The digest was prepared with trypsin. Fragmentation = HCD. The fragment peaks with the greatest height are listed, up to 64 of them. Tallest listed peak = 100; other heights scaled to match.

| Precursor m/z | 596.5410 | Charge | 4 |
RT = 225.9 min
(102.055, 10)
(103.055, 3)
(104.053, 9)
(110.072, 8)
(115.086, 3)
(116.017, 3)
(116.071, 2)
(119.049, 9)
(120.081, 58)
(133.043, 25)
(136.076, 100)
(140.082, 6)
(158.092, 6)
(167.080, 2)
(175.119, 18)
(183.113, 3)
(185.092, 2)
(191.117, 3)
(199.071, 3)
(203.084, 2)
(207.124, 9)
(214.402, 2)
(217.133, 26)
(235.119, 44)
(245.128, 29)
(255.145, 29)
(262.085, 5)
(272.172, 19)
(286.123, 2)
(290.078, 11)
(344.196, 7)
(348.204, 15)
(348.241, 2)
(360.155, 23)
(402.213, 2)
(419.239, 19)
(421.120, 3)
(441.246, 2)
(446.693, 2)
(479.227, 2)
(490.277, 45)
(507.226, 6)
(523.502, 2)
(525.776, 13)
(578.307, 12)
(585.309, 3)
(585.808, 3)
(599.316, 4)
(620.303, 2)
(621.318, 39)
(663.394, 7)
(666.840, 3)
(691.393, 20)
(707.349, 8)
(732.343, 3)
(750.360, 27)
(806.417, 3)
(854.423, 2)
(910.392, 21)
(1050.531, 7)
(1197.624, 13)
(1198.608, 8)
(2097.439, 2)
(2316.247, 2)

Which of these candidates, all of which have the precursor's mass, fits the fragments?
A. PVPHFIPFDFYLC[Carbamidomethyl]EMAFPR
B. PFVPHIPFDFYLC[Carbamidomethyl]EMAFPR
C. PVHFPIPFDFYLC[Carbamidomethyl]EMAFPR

Option B, PFVPHIPFDFYLC[Carbamidomethyl]EMAFPR. Matched ions (b and y): 13 for A, 16 for B and 13 for C.

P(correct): 99%
Ions assigned:
- y1, 175.119
- y2, 272.172
- y3, 419.239
- y4, 490.277
- y5, 621.318
- y6, 750.360
- y7, 910.392
- b2, 245.128
- b3, 344.196
- b4, 441.246
- b5, 578.307
- b6, 691.393
- b9, 1050.531
- b9 2+, 525.776
- b10, 1197.624
- b10 2+, 599.316
- y1-NH3, 158.092
- y2-NH3, 255.145
- y3-NH3, 402.213
- y6-H2O, 732.343
- y7-H2O 2+, 446.693
- a2, 217.133
- a6, 663.394
- MA internal, 203.084
- PH-CO internal, 207.124
- PH internal, 235.119
- C[Carbamidomethyl]E-CO internal, 262.085
- C[Carbamidomethyl]E internal, 290.078
- PHI internal, 348.204
- PFD internal, 360.155
- C[Carbamidomethyl]EM internal, 421.120
- PFDF internal, 507.226
- PHIPFD internal, 707.349
- E immonium, 102.055
- M immonium, 104.053
- H immonium, 110.072
- F immonium, 120.081
- C(cam) immonium, 133.043
- Y immonium, 136.076